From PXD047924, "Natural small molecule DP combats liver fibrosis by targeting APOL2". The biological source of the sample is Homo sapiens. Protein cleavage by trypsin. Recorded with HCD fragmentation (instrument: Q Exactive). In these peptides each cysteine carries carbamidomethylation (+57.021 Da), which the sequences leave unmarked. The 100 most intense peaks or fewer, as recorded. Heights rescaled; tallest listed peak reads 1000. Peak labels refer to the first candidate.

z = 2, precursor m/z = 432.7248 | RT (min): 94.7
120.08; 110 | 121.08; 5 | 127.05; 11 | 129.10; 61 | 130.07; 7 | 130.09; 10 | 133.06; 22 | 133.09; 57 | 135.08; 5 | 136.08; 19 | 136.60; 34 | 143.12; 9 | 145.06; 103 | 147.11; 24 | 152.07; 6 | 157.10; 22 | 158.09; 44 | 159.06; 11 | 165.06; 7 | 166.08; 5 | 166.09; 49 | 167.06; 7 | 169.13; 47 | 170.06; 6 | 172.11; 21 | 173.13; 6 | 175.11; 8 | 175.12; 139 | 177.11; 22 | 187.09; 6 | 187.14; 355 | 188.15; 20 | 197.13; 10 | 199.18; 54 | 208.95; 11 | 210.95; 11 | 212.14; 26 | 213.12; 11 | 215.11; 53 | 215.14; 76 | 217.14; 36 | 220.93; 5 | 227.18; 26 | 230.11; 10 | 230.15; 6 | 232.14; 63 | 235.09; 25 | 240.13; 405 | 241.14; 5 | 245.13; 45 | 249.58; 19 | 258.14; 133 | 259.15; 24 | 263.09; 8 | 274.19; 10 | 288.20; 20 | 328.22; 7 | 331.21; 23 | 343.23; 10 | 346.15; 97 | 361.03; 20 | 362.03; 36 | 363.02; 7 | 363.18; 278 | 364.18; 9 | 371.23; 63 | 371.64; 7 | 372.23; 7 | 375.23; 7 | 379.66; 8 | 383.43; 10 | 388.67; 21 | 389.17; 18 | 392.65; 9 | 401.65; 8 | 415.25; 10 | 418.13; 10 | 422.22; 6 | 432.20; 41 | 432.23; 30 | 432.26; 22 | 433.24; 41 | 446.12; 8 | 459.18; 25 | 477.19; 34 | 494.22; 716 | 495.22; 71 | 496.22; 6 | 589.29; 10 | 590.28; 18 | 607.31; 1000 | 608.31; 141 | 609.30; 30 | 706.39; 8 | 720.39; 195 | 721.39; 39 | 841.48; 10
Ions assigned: b1 (145.06), y1-NH3 (158.09), y1 (175.12), int IL-CO (199.18), y2-NH3 (215.11), int LM-CO (217.14), int IL (227.18), a2 (230.15), y2 (232.14), int MM-CO (235.09), b2-H2O (240.13), b2-H2O 13C (241.14), int LM (245.13), b2 (258.14), b2 13C (259.15), int MM (263.09), a3 (343.23), y3-NH3 (346.15), y3 (363.18), y3 13C (364.18), b3 (371.23), b3 13C (372.23), y4-NH3 (477.19), y4 (494.22), y4 13C (495.22), y5-NH3 (590.28), y5 (607.31), y5 13C (608.31), y6 (720.39), y6 13C (721.39)
Potential peptides:
- (carb)-TILMMGR 90%
Mods: carbamylation on the N-terminus
Share of listed intensity explained: 70%
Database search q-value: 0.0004
Organism: Homo sapiens